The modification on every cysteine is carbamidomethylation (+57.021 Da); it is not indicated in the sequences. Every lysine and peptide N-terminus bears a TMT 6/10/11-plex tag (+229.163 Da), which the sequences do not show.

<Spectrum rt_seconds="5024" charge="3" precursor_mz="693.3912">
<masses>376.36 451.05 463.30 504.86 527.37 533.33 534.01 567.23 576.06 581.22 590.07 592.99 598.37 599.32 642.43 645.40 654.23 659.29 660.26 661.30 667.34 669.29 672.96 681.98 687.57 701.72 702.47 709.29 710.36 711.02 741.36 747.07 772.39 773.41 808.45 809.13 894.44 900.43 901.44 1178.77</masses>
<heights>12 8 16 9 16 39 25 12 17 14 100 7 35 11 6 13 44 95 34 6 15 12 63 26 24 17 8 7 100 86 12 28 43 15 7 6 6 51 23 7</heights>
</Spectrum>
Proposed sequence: TPVAPAQNGIQLPVSNSR, highly likely
PTMs: only the fixed ones; Calculated monoisotopic mass: 2077.1483 Da; Explained intensity: 66%; Bonds covered: 10 of 17; Source protein: Tubulin--tyrosine ligase (Ttl, P38585); Observed mass: 2077.152 Da; Order taken from the database: T1-V3, P5-Q7, P13-V14, N16-R18
Identified fragments: 376.36 y3, 463.30 y4, 504.86 b8 2+, 527.37 b3, 533.33 b9 2+, 590.07 b10 2+, 592.99 y11 2+, 598.37 b4, 599.32 b4 iso1, 642.43 y6-NH3, 654.23 b11 2+, 659.29 y6, 660.26 y6 iso1, 687.57 parent-H2O 3+, 710.36 b12 2+, 741.36 y14 2+, 772.39 y7, 773.41 y7 iso1, 808.45 b14 2+, 894.44 b7, 900.43 y8, 901.44 y8 iso1, 1178.77 b10

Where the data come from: Sample from Mus musculus. The protease used was trypsin. The experiment used CID for fragmentation. The fragment scans are low resolution (about ±0.5 m/z).